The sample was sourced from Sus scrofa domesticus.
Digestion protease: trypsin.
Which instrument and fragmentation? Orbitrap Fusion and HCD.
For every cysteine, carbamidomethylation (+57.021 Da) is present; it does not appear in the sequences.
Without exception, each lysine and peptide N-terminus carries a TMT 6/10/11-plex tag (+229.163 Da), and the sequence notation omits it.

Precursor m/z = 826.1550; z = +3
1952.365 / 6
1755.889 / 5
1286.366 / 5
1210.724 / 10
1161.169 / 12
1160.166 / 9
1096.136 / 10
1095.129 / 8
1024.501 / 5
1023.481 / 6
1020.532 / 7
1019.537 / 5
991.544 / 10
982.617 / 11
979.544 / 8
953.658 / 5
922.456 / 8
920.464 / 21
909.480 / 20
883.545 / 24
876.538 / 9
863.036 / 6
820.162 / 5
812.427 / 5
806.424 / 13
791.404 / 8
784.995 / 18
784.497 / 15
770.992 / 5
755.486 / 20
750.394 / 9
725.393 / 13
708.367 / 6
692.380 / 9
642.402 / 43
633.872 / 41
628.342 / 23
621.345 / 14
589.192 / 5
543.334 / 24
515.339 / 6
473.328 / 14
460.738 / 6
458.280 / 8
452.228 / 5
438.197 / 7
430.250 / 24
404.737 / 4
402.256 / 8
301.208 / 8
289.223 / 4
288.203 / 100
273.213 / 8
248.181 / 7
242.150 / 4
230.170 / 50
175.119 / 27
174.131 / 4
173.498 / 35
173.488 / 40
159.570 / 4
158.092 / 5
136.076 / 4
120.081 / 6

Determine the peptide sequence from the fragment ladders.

Since the precursor at m/z 826.1550 has charge 3+, its neutral mass is 2475.443 Da.

y series, C-terminal residue first, counted from water plus a proton (19.018):
y1 175.119: +156.101 = R
y2 288.203: +113.084 = L/I
y ion 628.342: +340.139 = residues not identified by this step
y ion 725.393: +97.051 = P
y ion 812.427: +87.034 = S
y ion 909.480: +97.053 = P
From the final y ion to the whole peptide (MH+): 1566.97 = residues not identified by this step

Stepping through the b ions from the N-terminus, beginning from a proton (1.007):
b1 301.208: +300.201 = A with the terminal +229.16
b2 430.250: +129.042 = E
b3 543.334: +113.084 = L/I
b4 642.402: +99.068 = V
b5 755.486: +113.084 = L/I
b6 883.545: +128.059 = Q
b7 982.617: +99.072 = V
b9 1210.724: +228.107 = a gap that fits D + L/I, or E + V, or M + P (order open)

Across the two ladders, b 1210.724 to the complement of y 909.480: 357.25 = K(+229.16)

So far the sequence reads AELVLQV[228.107 Da]KPSP[340.139 Da]LR, with masses in place of the unread parts. L stands for leucine or isoleucine, which have the same mass.

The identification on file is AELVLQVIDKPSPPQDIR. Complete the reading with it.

ID weighs 228.111, for the gap of 228.107.
PQD weighs 340.138, for the gap of 340.139.
Whole peptide: calculated 2475.447 Da, measured 2475.443.

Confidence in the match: secure
Annotation:
* 158.092 = y1-NH3+
* 175.119 = y1+
* 230.170 = whole tag
* 242.150 = internal-LQ
* 273.213 = a1+
* 288.203 = y2+
* 301.208 = b1+
* 402.256 = a2+
* 430.250 = b2+
* 438.197 = internal-PPQD
* 515.339 = a3+
* 543.334 = b3+
* 628.342 = y5+
* 633.872 = y9++
* 642.402 = b4+
* 708.367 = y6-NH3+
* 725.393 = y6+
* 755.486 = b5+
* 784.497 = b10++
* 784.995 = b10++ M+1
* 812.427 = y7+
* 876.538 = b12++
* 883.545 = b6+
* 909.480 = y8+
* 982.617 = b7+
* 1095.129 = b16++
* 1210.724 = b9+